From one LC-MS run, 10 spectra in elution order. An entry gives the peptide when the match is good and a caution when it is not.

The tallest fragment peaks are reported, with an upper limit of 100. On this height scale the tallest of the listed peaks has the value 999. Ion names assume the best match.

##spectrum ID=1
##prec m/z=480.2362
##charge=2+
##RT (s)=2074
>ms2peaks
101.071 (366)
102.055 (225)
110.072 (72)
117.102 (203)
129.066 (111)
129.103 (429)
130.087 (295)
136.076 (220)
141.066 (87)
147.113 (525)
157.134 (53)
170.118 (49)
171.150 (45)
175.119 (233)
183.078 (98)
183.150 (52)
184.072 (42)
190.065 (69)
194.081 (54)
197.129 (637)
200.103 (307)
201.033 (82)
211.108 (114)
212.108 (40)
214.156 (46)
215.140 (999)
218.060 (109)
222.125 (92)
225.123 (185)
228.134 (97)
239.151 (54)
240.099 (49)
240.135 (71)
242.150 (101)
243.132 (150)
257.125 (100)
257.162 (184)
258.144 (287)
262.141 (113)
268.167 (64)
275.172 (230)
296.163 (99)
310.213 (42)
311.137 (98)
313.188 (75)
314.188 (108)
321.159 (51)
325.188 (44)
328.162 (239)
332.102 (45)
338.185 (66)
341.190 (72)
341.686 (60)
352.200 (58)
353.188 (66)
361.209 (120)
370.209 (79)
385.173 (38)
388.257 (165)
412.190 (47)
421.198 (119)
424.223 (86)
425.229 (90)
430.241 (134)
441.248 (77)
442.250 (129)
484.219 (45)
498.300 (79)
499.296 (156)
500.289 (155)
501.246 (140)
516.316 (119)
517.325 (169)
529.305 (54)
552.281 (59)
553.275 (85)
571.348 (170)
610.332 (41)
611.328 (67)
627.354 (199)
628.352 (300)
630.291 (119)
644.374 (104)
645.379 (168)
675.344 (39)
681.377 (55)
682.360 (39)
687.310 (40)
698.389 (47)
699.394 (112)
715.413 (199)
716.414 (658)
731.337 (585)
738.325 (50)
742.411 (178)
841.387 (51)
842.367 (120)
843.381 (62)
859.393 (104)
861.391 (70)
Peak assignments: 175.119 is y1 +R, 338.185 is y2 +Y, 501.246 is y3 +Y, 630.291 is y4 +E, 731.337 is y5 +T, 859.393 is y6 +Q, 228.134 is b2 +VQ, 321.159 is y2-NH3, 484.219 is y3-NH3, 841.387 is y6-H2O, 842.367 is y6-NH3, 421.198 is y6-H2O 2+, 211.108 is b2-NH3, 101.071 is immonium Q, 102.055 is immonium E, 136.076 is immonium Y
ID: VQTEYYR with an M+1 precursor
P(correct): 0.90
Other contenders: none found

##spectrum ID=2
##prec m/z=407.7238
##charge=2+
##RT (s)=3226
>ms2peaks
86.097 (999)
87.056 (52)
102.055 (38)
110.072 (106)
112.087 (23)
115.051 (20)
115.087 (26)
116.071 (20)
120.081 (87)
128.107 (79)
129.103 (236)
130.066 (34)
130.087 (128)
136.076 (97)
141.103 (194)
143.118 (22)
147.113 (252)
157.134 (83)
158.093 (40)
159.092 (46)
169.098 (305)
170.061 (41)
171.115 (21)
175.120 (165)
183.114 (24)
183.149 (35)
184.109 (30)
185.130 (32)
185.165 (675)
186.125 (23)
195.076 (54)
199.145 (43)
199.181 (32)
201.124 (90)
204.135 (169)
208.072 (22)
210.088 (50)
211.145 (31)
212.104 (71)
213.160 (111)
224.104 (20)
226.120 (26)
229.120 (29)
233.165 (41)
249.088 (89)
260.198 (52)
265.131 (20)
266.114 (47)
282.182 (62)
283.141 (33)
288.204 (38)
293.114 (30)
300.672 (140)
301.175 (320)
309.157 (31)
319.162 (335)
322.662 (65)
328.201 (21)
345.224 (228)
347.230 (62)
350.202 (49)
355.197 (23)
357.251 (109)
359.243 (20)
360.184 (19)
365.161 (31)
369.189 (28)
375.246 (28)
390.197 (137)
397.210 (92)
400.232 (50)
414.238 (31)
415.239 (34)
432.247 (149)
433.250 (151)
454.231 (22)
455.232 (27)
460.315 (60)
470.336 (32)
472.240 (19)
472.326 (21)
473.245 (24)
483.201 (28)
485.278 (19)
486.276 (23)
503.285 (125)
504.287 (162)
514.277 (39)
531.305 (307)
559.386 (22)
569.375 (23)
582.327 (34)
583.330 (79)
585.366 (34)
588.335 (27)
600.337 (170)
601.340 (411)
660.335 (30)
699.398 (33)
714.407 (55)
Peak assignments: 175.120 is y1 +R, 288.204 is y2 +L, 345.224 is y3 +G, 531.305 is y4 +W, 699.398 is y6 +PA, 350.202 is y6 2+, 212.104 is b2 +NP, 283.141 is b3 +A, 158.093 is y1-NH3, 328.201 is y3-NH3, 514.277 is y4-NH3, 195.076 is b2-NH3, 265.131 is b3-H2O, 266.114 is b3-NH3, 87.056 is a1, 184.109 is a2, 86.097 is immonium L/I, 112.087 is immonium R-NH3, 159.092 is immonium W
ID: NPAWGLR with an M+1 precursor
P(correct): 0.99
Other contenders: none found

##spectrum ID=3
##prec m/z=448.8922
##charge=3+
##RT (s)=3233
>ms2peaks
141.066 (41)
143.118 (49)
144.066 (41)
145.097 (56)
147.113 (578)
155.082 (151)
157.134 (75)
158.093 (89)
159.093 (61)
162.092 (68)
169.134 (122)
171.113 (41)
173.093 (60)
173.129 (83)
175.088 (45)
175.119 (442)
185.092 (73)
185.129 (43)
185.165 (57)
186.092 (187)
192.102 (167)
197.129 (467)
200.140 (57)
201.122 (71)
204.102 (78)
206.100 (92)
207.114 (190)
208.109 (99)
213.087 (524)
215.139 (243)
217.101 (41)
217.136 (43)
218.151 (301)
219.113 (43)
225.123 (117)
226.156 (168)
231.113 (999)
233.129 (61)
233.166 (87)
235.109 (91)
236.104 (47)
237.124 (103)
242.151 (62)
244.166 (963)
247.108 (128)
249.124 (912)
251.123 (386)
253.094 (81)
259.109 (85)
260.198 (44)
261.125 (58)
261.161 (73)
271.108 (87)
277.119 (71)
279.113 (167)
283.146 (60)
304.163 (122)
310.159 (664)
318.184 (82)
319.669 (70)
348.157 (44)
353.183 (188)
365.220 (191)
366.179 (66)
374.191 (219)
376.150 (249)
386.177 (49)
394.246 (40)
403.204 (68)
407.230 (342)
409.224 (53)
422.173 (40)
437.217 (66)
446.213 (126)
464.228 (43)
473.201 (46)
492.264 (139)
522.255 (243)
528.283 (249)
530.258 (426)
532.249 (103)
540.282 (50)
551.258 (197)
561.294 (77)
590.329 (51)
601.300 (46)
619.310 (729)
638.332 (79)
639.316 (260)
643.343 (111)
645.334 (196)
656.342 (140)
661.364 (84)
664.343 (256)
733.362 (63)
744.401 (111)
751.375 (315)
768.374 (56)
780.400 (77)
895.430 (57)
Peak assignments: 175.119 is y1 +R, 304.163 is y2 +E, 530.258 is y4 +PE, 643.343 is y5 +I, 780.400 is y6 +H, 895.430 is y7 +D, 540.282 is y9 2+ +AL, 158.093 is y1-NH3, 247.108 is b2-H2O, 237.124 is a2
ID: YTALDHIPEER with an M+1 precursor
P(correct): 0.90
Other contenders: none found

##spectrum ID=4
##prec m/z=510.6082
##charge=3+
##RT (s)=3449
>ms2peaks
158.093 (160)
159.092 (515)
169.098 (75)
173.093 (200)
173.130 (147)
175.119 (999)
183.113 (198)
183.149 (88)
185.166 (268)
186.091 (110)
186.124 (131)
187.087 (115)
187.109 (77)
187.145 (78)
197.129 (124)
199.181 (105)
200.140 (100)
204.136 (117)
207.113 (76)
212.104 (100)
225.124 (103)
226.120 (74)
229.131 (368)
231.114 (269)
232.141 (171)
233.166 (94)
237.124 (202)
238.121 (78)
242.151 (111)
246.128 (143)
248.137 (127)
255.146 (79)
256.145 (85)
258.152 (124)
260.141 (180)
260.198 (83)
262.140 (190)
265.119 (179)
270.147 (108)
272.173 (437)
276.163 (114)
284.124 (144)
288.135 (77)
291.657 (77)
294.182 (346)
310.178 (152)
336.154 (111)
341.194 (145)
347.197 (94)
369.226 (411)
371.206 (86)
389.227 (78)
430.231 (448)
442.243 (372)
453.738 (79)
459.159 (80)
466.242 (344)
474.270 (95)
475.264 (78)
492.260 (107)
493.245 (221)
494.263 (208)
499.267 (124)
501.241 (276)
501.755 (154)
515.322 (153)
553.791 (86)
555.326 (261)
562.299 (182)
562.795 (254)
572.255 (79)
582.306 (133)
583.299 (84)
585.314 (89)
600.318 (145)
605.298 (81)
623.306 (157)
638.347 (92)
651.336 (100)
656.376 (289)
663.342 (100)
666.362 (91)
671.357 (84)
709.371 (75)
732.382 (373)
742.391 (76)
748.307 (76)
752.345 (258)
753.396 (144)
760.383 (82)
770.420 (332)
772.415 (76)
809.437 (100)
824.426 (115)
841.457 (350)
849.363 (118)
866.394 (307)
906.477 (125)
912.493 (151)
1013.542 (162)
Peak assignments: 204.136 is y1 +K[Carbamidomethyl], 341.194 is y2 +H, 442.243 is y3 +T, 555.326 is y4 +I, 656.376 is y5 +T, 770.420 is y6 +N, 841.457 is y7 +A, 912.493 is y8 +A, 1013.542 is y9 +T, 186.124 is y1-H2O, 187.109 is y1-NH3, 753.396 is y6-NH3, 824.426 is y7-NH3, 562.299 is y10-H2O 2+, 562.795 is y10-NH3 2+, 371.206 is b3-H2O, 499.267 is b4-H2O, 600.318 is b5-H2O, 671.357 is b6-H2O, 742.391 is b7-H2O, 248.137 is a2, 430.231 is int. NTIT
ID: QFIQTAANTITHK[Carbamidomethyl]
P(correct): 0.60
Other contenders: QFIQTAANTITH[Carbamidomethyl]K (confidence 0.15)
Positional isomers that this scan does not fully resolve.

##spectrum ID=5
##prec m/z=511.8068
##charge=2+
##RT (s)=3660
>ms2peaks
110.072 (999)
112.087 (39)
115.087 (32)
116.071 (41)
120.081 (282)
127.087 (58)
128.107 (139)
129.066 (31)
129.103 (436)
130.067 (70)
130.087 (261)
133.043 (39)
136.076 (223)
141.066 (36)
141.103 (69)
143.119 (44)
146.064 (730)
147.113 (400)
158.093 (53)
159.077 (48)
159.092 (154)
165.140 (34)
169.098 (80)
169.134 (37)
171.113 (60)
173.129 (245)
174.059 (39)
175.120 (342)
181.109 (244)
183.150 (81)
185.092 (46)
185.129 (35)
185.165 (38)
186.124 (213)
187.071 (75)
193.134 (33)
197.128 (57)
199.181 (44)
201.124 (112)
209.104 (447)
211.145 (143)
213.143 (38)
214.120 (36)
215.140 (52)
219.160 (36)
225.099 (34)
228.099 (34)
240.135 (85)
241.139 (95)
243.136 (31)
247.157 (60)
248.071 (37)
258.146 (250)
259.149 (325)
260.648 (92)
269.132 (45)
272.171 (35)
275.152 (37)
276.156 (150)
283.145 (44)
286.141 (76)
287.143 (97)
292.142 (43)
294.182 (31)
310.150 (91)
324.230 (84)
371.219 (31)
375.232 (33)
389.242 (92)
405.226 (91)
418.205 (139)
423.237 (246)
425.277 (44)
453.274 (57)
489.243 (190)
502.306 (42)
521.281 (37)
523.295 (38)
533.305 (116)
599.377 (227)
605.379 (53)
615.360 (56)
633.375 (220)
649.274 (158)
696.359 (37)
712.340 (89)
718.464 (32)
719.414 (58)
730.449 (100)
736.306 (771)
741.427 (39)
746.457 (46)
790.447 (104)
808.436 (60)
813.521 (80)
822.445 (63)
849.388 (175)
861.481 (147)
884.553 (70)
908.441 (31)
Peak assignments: 147.113 is y1 +K, 276.156 is y2 +E, 389.242 is y3 +L, 599.377 is y5 +PL, 813.521 is y7 +TL, 884.553 is y8 +A, 209.104 is b2 +HA, 310.150 is b3 +T, 423.237 is b4 +L, 260.648 is b5 2+ +P, 633.375 is b6 +L, 746.457 is b7 +L, 129.103 is y1-H2O, 130.087 is y1-NH3, 258.146 is y2-H2O, 292.142 is b3-H2O, 405.226 is b4-H2O, 615.360 is b6-H2O, 181.109 is a2, 605.379 is a6, 718.464 is a7, 502.306 is p-H2O 2+, 324.230 is int. LPL, 425.277 is int. TLPL, 453.274 is int. PLLE, 110.072 is immonium H
ID: HATLPLLEK with an M+1 precursor
P(correct): 0.99
Other contenders: none found

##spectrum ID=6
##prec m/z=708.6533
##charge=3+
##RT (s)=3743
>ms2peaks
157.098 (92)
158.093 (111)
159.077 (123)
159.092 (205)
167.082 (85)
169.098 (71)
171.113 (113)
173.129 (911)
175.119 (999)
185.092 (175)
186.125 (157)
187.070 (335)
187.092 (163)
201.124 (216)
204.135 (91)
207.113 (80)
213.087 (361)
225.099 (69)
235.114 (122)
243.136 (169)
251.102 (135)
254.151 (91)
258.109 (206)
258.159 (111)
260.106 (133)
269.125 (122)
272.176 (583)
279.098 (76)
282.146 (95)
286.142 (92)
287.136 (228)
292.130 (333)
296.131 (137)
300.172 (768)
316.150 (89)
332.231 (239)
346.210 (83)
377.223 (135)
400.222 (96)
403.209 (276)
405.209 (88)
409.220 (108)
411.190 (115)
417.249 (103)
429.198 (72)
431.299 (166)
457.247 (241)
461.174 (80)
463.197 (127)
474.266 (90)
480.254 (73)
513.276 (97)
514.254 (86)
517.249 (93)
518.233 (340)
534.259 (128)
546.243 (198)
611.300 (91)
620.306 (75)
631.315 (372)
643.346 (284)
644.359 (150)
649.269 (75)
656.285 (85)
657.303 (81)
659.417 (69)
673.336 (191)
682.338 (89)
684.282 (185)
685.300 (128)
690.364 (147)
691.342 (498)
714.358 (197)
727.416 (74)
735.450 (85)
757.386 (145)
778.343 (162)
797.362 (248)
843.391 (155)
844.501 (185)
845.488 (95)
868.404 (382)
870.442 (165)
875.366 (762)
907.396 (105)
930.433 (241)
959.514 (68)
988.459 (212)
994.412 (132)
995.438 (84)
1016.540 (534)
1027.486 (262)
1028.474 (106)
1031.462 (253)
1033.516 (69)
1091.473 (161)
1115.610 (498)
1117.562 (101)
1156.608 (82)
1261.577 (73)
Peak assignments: 175.119 is y1 +R, 403.209 is y3 +NN, 518.233 is y4 +D, 631.315 is y5 +L, 778.343 is y6 +M[Oxidation], 907.396 is y7 +E, 1091.473 is y9 +PS, 546.243 is y9 2+, 187.070 is b2 +AD, 258.109 is b3 +A, 684.282 is b7, 797.362 is b8 +I, 868.404 is b9 +A, 1031.462 is b10 +Y, 158.093 is y1-NH3, 714.358 is y6-CH4SO, 843.391 is y7-CH4SO, 930.433 is y8-CH4SO, 1027.486 is y9-CH4SO, 1261.577 is y11-CH4SO, 159.077 is a2, 656.285 is a7, 409.220 is int. ASHI, 461.174 is int. PSEM[Oxidation]
ID: ADAMASHIAYPSEM[Oxidation]LDNNR with an M+2 precursor
P(correct): 0.99
Other contenders: none found

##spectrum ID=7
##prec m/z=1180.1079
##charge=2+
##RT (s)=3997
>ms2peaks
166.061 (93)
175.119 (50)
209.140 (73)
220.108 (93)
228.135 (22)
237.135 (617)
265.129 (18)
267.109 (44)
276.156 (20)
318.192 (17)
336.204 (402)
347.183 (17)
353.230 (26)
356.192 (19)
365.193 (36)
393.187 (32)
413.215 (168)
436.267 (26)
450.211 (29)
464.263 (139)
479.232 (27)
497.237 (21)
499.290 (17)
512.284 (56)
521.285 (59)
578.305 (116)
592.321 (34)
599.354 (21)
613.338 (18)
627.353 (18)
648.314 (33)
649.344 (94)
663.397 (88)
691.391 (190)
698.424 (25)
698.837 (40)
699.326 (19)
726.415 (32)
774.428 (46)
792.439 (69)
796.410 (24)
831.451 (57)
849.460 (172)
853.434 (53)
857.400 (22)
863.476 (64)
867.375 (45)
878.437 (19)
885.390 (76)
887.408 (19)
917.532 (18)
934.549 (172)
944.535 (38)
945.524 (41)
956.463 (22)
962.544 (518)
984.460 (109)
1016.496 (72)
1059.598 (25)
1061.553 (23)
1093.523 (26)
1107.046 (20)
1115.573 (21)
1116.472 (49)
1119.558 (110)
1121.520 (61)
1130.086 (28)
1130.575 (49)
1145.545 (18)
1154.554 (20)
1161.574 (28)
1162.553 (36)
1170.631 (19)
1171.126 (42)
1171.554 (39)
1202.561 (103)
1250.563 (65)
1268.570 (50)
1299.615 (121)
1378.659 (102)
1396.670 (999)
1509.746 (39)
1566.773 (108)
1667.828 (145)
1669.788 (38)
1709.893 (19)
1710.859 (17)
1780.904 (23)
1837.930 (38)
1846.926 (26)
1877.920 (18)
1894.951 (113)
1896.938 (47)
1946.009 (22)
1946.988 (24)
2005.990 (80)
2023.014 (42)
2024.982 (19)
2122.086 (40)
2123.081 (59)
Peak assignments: 276.156 is y2 +EK, 413.215 is y3 +H, 512.284 is y4 +V, 649.344 is y5 +H, 796.410 is y6 +F, 853.434 is y7 +G, 1016.496 is y8 +Y, 1145.545 is y9 +E, 1202.561 is y10 +G, 1299.615 is y11 +P, 1396.670 is y12 +P, 698.837 is y12 2+, 1509.746 is y13 +L, 1566.773 is y14 +G, 1667.828 is y15 +T, 1780.904 is y16 +I, 1837.930 is y17 +G, 1894.951 is y18 +G, 2023.014 is y19 +Q, 2122.086 is y20 +V, 237.135 is b2 +VH, 336.204 is b3 +V, 464.263 is b4 +Q, 521.285 is b5 +G, 578.305 is b6 +G, 691.391 is b7 +I, 792.439 is b8 +T, 849.460 is b9 +G, 962.544 is b10 +L, 1059.598 is b11 +P, 1846.926 is b18, 1946.009 is b19 +V, 1378.659 is y12-H2O, 1877.920 is y18-NH3, 2005.990 is y19-NH3, 318.192 is b3-H2O, 774.428 is b8-H2O, 831.451 is b9-H2O, 944.535 is b10-H2O, 945.524 is b10-NH3, 209.140 is a2, 436.267 is a4, 663.397 is a7, 934.549 is a10, 228.135 is int. VQ, 267.109 is int. HE, 356.192 is int. QGGI, 365.193 is int. HVQ, 2123.081 is y20 13C
ID: VHVQGGITGLPPGEYGFHVHEK with an M+1 precursor
P(correct): 0.99
Other contenders: none found

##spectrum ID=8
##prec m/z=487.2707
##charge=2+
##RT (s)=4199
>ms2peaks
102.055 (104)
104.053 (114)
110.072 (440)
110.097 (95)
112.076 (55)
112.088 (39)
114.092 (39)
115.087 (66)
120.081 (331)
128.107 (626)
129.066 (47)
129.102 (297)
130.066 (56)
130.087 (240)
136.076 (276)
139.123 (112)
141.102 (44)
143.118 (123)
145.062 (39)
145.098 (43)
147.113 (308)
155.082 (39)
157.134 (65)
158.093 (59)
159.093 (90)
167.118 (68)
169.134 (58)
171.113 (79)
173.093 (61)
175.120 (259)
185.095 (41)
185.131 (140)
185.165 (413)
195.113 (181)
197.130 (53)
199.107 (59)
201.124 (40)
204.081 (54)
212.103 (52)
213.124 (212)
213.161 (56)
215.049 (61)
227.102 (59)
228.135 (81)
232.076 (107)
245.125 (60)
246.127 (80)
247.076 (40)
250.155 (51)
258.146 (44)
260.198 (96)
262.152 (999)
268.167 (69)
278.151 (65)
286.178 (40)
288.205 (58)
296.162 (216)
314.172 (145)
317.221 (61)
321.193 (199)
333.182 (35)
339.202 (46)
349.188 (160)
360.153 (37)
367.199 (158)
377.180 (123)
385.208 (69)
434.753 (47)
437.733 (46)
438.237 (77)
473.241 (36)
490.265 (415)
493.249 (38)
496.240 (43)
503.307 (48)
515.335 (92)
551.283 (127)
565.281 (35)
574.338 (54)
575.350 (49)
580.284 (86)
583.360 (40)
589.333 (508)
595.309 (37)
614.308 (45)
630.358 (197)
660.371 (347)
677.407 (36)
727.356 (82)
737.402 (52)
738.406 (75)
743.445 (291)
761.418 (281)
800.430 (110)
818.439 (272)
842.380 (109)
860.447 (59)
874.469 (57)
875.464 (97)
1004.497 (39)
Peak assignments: 175.120 is y1 +R, 262.152 is y2 +S, 377.180 is y3 +D, 490.265 is y4 +L, 589.333 is y5 +V, 660.371 is y6 +A, 761.418 is y7 +T, 818.439 is y8 +G, 213.124 is b2 +[Acetyl]-LG, 314.172 is b3 +T, 385.208 is b4 +A, 158.093 is y1-NH3, 245.125 is y2-NH3, 360.153 is y3-NH3, 473.241 is y4-NH3, 800.430 is y8-H2O, 195.113 is b2-H2O, 296.162 is b3-H2O, 367.199 is b4-H2O, 128.107 is a1, 185.131 is a2, 286.178 is a3, 143.118 is int. AV-CO, 145.098 is int. TA-CO, 155.082 is int. TA-H2O, 171.113 is int. AV, 173.093 is int. TA, 185.165 is int. VL-CO, 213.161 is int. VL, 112.088 is immonium R-NH3
ID: [Acetyl]-LGTAVLDSR
P(correct): 0.90
Other contenders: none found

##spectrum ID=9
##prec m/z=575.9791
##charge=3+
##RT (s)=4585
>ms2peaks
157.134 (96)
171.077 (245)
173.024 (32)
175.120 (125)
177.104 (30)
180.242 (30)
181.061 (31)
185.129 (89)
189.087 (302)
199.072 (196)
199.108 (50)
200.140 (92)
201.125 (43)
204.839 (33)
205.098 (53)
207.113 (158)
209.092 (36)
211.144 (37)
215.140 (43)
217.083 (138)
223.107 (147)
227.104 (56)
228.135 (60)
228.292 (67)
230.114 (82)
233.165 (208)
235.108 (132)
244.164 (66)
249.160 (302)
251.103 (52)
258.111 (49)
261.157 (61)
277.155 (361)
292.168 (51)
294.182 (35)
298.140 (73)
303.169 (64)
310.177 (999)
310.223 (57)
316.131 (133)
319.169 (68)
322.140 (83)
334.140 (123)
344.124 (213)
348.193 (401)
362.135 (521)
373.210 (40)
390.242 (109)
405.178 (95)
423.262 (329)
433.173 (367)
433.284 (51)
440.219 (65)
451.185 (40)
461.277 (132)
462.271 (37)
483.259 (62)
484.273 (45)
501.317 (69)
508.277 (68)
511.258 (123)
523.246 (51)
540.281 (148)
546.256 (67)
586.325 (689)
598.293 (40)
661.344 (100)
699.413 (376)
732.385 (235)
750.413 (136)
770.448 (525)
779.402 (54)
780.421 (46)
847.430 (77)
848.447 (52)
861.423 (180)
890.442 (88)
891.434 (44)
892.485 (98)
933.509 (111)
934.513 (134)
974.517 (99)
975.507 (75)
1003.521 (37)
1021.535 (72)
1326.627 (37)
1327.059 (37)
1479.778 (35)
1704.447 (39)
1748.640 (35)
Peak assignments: 175.120 is y1 +R, 501.317 is y4 +NVI, 661.344 is y5 +C[Carbamidomethyl], 732.385 is y6 +A, 861.423 is y7 +E, 974.517 is y8 +L, 540.281 is b5, 319.169 is b6 2+ +P, 750.413 is b7 +L, 523.246 is b5-NH3, 975.507 is b9-NH3
ID: NKPEAPLLEAC[Carbamidomethyl]NVIR with an M+2 precursor
P(correct): 0.90
Other contenders: none found

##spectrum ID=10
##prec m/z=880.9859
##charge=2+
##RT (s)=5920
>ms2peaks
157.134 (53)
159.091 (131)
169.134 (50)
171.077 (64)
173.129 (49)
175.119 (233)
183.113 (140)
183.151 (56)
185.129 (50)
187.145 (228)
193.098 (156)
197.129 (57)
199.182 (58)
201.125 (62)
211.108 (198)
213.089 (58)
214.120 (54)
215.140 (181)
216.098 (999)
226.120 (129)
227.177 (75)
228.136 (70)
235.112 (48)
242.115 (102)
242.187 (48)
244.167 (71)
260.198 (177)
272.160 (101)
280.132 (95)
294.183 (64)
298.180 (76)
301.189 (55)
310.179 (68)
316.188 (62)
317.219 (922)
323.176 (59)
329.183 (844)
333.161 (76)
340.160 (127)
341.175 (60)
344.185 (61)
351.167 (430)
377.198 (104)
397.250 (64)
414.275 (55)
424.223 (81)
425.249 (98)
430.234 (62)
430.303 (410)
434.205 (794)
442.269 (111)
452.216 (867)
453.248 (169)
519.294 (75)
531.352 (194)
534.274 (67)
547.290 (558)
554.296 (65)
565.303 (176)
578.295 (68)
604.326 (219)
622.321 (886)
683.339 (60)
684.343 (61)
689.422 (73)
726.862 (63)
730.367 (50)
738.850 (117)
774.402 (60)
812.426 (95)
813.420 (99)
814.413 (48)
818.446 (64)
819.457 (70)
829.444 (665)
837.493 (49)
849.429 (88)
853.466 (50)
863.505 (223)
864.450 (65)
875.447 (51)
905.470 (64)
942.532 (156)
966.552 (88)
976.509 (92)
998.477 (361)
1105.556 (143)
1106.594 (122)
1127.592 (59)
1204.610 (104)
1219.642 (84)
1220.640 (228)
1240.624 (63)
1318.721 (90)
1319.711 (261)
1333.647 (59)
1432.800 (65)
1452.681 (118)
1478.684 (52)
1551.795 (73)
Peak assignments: 377.198 is y3 +TEK, 604.326 is y5 +NI, 829.444 is y7 +PQ, 942.532 is y8 +L, 1219.642 is y10 +NY, 1318.721 is y11 +V, 216.098 is b2 +TN, 329.183 is b3 +L, 442.269 is b4 +I, 818.446 is b7 +VNY, 812.426 is y7-NH3, 301.189 is a3, 414.275 is a4, 340.160 is int. PQN, 344.185 is int. ITE, 453.248 is int. LPQN, 554.296 is int. PQNIT, 683.339 is int. PQNITE, 684.343 is int. PQNITE 13C, 1220.640 is y10 13C
ID: TNLIVNYLPQNITEK with an M+1 precursor
P(correct): 0.99
Other contenders: none found

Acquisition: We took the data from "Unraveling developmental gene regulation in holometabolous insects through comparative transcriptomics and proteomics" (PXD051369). The origin of the sample is Bombyx mori. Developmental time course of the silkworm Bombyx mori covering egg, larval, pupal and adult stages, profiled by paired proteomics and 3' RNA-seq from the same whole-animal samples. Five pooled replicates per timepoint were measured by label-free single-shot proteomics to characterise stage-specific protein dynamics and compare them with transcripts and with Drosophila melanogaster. Experimental condition: material: whole animal; time: pupa, day 3 post-pupation; stage: pupa. Protease for the digest: trypsin. The fragmentation method was HCD, and the measurements were made on Orbitrap Exploris 480.